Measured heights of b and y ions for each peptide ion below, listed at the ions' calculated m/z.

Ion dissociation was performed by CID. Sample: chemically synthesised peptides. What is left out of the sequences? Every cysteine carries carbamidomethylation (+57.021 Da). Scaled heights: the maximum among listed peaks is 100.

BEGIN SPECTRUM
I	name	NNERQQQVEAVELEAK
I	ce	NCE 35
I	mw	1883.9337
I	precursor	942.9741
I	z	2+
[347.19,6] [y3]
[460.28,32] [y4]
[499.24,6] [b8 2+]
[514.24,14] [b4]
[563.77,10] [b9 2+]
[589.32,42] [y5]
[599.28,48] [b10 2+]
[642.30,24] [b5]
[648.82,32] [b11 2+]
[688.39,18] [y6]
[713.34,38] [b12 2+]
[759.42,34] [y7]
[764.41,46] [y13 2+]
[769.88,16] [b13 2+]
[770.35,24] [b6]
[828.93,6] [y14 2+]
[834.40,18] [b14 2+]
[869.92,8] [b15 2+]
[885.95,8] [y15 2+]
[888.47,36] [y8]
[898.41,44] [b7]
[987.54,14] [y9]
[997.48,52] [b8]
[1115.59,6] [y10]
[1126.52,72] [b9]
[1197.56,50] [b10]
[1243.65,6] [y11]
[1296.63,100] [b11]
[1371.71,6] [y12]
[1425.67,66] [b12]
[1538.76,32] [b13]
[1667.80,52] [b14]
[1738.84,16] [b15]
END SPECTRUM

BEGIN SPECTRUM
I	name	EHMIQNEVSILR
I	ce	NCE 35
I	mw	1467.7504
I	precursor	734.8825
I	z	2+
[267.11,4] [b2]
[288.20,6] [y2]
[358.72,4] [y6 2+]
[377.17,15] [b6 2+]
[398.15,13] [b3]
[401.29,4] [y3]
[441.69,4] [b7 2+]
[488.32,15] [y4]
[511.23,7] [b4]
[534.74,2] [b9 2+]
[587.39,9] [y5]
[591.28,4] [b10 2+]
[639.29,22] [b5]
[647.83,4] [b11 2+]
[670.36,17] [y11 2+]
[716.43,100] [y6]
[830.47,24] [y7]
[882.38,4] [b7]
[958.53,30] [y8]
[981.45,4] [b8]
[1071.62,26] [y9]
[1202.66,26] [y10]
[1294.65,4] [b11]
END SPECTRUM

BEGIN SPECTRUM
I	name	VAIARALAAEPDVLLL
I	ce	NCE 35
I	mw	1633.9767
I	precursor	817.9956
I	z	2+
[245.19,1] [y2]
[358.27,3] [y3]
[511.34,2] [b5]
[582.37,3] [b6]
[589.83,2] [b12 2+]
[639.36,26] [b13 2+]
[669.42,70] [y6]
[695.46,83] [b7]
[752.45,60] [b15 2+]
[766.49,26] [b8]
[768.46,1] [y15 2+]
[798.46,37] [y7]
[837.53,57] [b9]
[869.50,15] [y8]
[940.53,14] [y9]
[966.57,100] [b10]
[1053.62,1] [y10]
[1063.63,2] [b11]
[1124.66,1] [y11]
[1178.65,3] [b12]
[1277.72,19] [b13]
[1280.76,1] [y12]
[1390.81,11] [b14]
END SPECTRUM

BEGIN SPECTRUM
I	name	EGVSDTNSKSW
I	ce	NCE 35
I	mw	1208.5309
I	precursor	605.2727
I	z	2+
[187.07,11] [b2]
[205.10,47] [y1]
[286.14,16] [b3]
[292.13,95] [y2]
[373.17,5] [b4]
[420.22,38] [y3]
[459.71,2] [b9 2+]
[462.71,13] [y8 2+]
[488.20,10] [b5]
[503.23,9] [b10 2+]
[507.26,55] [y4]
[512.24,15] [y9 2+]
[540.75,4] [y10 2+]
[589.25,13] [b6]
[621.30,51] [y5]
[703.29,8] [b7]
[722.35,65] [y6]
[790.32,7] [b8]
[837.37,51] [y7]
[918.42,48] [b9]
[924.41,100] [y8]
[1005.45,48] [b10]
[1023.47,5] [y9]
[1080.50,1] [y10]
END SPECTRUM

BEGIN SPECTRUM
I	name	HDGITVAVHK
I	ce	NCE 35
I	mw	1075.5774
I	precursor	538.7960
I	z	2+
[253.09,54] [b2]
[284.17,15] [y2]
[310.11,6] [b3]
[347.68,2] [b7 2+]
[383.24,6] [y3]
[384.24,1] [y7 2+]
[397.21,1] [b8 2+]
[423.20,33] [b4]
[454.28,13] [y4]
[465.74,59] [b9 2+]
[470.27,7] [y9 2+]
[524.25,9] [b5]
[553.35,7] [y5]
[623.31,10] [b6]
[654.39,52] [y6]
[694.35,13] [b7]
[767.48,9] [y7]
[793.42,70] [b8]
[824.50,100] [y8]
[930.48,21] [b9]
[939.53,48] [y9]
END SPECTRUM

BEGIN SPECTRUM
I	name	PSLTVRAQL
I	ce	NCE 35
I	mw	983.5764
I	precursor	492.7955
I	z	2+
[185.09,24] [b2]
[260.16,2] [y2]
[298.18,15] [b3]
[327.70,2] [b6 2+]
[331.20,3] [y3]
[344.21,2] [y6 2+]
[363.22,4] [b7 2+]
[399.22,13] [b4]
[400.75,5] [y7 2+]
[427.25,100] [b8 2+]
[444.27,2] [y8 2+]
[487.30,26] [y4]
[586.37,43] [y5]
[654.39,13] [b6]
[687.41,86] [y6]
[725.43,9] [b7]
[800.50,75] [y7]
[853.49,11] [b8]
[887.53,33] [y8]
END SPECTRUM

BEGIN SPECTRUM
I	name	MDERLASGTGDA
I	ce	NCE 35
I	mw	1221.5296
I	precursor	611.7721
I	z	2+
[205.08,3] [y2]
[247.07,8] [b2]
[262.10,6] [y3]
[363.15,6] [y4]
[376.12,9] [b3]
[402.19,7] [b7 2+]
[420.17,16] [y5]
[481.22,7] [b9 2+]
[488.74,25] [y10 2+]
[507.20,55] [y6]
[509.73,6] [b10 2+]
[532.22,12] [b4]
[546.25,8] [y11 2+]
[567.25,82] [b11 2+]
[578.24,21] [y7]
[645.30,22] [b5]
[691.33,7] [y8]
[716.34,100] [b6]
[803.37,44] [b7]
[847.43,10] [y9]
[860.39,14] [b8]
[961.44,36] [b9]
[976.47,10] [y10]
[1018.46,10] [b10]
[1091.50,5] [y11]
END SPECTRUM

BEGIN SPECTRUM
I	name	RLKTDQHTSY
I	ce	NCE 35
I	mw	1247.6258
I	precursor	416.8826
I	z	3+
[135.60,20] [b2 2+]
[182.08,49] [y1]
[269.11,25] [y2]
[270.19,5] [b2]
[307.68,29] [b5 2+]
[370.16,7] [y3]
[398.29,9] [b3]
[426.18,5] [y7 2+]
[440.24,56] [b7 2+]
[490.77,40] [b8 2+]
[499.34,5] [b4]
[507.22,2] [y4]
[534.28,100] [b9 2+]
[614.36,2] [b5]
[635.28,5] [y5]
END SPECTRUM